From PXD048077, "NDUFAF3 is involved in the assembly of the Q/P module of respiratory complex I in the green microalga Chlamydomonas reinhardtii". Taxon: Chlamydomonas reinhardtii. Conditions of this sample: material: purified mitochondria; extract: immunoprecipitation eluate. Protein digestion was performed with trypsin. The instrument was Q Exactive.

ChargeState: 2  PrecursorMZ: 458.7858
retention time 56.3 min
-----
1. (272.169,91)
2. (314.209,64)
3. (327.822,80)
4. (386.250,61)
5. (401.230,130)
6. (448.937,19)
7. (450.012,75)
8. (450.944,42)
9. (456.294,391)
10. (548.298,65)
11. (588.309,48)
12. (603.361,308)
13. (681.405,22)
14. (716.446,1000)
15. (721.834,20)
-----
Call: TVLFAIPR
P(correct): 0.99
PTMs: none | Molecular formula: C44H73N11O10 | Backbone bonds with an ion: 4 of 7 | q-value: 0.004 | Neutral mass: 915.557 Da
Fragment matches:
272.169	y2
314.209	b3
456.294	y4
603.361	y5
716.446	y6